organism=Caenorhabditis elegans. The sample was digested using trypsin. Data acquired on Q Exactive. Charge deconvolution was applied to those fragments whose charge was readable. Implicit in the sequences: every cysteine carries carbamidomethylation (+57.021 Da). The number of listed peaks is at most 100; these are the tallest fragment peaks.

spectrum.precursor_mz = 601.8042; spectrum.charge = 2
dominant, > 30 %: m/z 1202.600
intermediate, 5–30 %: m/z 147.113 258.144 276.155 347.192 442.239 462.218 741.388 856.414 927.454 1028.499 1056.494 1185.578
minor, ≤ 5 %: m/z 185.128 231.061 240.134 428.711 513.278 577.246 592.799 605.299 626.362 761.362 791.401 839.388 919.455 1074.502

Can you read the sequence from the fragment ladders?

With a charge of 2+, the precursor at m/z 601.8042 amounts to 1201.594 Da as a neutral molecule.

y series, read from the C-terminus, beginning at water plus a proton (19.018):
y1 147.113: +128.095 = K
y2 276.155: +129.042 = E
y3 347.192: +71.037 = A
y4 462.218: +115.026 = D
y5 577.246: +115.028 = D
y7 761.362: +184.116 = possibly A + L/I
Difference between MH+ and the last y ion: 441.24 = a stretch of undetermined residues

We read the b series from the N-terminus, starting from a proton (1.007):
b? 442.239: +441.232 = a stretch of undetermined residues
b? 513.278: +71.039 = A
b? 626.362: +113.084 = L/I
b? 741.388: +115.026 = D
b? 856.414: +115.026 = D
b? 927.454: +71.040 = A
b? 1056.494: +129.040 = E
From the last b ion to the whole peptide (MH+, less water): 128.10 = K

What the steps support is [441.232 Da]ALDDAEK; they leave the rest open. Each L may be isoleucine.

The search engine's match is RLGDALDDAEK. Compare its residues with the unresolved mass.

The gap of 441.232 is RLGD, calculated 441.234.
The peptide's calculated mass is 1201.594 Da.

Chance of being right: 0.99
Fragment matches: 147.113 = y1, 185.128 = AL internal, 231.061 = DD internal, 258.144 = y2-H2O, 276.155 = y2, 347.192 = y3, 428.711 = b8 2+, 442.239 = b4, 462.218 = y4, 513.278 = b5, 577.246 = y5, 592.799 = precursor-H2O 2+, 626.362 = b6, 741.388 = b7, 761.362 = y7, 839.388 = b8-NH3, 856.414 = b8, 927.454 = b9, 1028.499 = a10, 1056.494 = b10, 1202.600 = precursor